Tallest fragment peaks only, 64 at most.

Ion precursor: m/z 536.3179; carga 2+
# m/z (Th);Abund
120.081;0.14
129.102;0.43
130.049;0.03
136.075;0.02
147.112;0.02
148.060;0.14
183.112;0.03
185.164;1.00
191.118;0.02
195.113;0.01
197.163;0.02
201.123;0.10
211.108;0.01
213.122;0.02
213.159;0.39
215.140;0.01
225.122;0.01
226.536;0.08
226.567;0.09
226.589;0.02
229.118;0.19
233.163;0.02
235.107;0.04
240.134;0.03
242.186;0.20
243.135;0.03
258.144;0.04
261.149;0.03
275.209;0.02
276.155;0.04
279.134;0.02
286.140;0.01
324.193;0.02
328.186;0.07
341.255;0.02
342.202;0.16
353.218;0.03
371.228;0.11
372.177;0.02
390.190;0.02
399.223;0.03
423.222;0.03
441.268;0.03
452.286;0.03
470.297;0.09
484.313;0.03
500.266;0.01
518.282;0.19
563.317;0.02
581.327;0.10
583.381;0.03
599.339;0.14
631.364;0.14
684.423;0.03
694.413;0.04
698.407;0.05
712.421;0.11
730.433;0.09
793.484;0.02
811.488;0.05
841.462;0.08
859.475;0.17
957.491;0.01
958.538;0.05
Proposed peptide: IVEVLKELE (0.99)
Precursor error: -1.0 ppm | Intensity explained: 70% | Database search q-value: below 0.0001 | Source protein: Urocanate hydratase (hutU, H9UEG2) | Residues: 61-69 | Organism: Fervidobacterium pennivorans | Precursor neutral mass: 1070.621 Da | Termini: one end was not made by the enzyme | Stretches of unproven order: none
Marked peaks: 148.060 y1+; 390.190 y3+; 518.282 y4+; 631.364 y5+; 730.433 y6+; 859.475 y7+; 958.538 y8+; 213.159 b2+; 342.202 b3+; 441.268 b4+; 811.488 b7+; 130.049 y1-H2O+; 243.135 y2-H2O+; 372.177 y3-H2O+; 500.266 y4-H2O+; 712.421 y6-H2O+; 841.462 y7-H2O+; 324.193 b3-H2O+; 793.484 b7-H2O+; 185.164 a2+; 201.123 internal VE-CO; 211.108 internal VE-H2O; 229.118 internal VE; 240.134 internal KE-H2O; 242.186 internal LK; 258.144 internal KE; 328.186 internal VEV; 341.255 internal VLK; 353.218 internal LKE-H2O; 371.228 internal LKE; 470.297 internal EVLK; 484.313 internal LKEL

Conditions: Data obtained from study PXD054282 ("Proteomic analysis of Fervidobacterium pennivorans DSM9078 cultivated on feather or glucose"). This one is from Fervidobacterium pennivorans DSM 9078. Experimental condition: strain: DSM 9078; genome: CP003260. Digestion enzyme: trypsin. Measured on Orbitrap Exploris 480.